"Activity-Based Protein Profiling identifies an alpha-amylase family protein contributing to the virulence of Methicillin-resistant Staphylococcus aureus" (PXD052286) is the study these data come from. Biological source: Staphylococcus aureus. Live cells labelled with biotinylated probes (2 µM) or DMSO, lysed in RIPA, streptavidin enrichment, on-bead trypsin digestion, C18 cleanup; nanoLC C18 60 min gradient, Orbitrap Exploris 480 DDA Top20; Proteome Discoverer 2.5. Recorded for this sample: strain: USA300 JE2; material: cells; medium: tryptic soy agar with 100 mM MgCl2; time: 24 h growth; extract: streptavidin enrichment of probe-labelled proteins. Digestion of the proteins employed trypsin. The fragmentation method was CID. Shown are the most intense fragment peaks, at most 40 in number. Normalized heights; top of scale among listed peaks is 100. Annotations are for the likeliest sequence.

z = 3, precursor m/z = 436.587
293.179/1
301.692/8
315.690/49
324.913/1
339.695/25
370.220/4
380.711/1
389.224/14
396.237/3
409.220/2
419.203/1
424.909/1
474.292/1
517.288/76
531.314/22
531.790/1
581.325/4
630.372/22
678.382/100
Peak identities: 315.690 = b5^2, 339.695 = y6^2, 370.220 = b3, 380.711 = b6-NH3^2, 389.224 = b6^2, 396.237 = y7^2, 409.220 = b7-NH3^2, 474.292 = y4, 517.288 = b4, 531.314 = y5, 531.790 = b9^2, 581.325 = b10^2, 630.372 = b5, 678.382 = y6
Suggested sequence: RVNFLFGDIVK
Conf.: 75%
Also possible: RVNFLFGDLVK (confidence 20%)
I/L variants: identical fragment masses.
Neutral mass: 1306.739 Da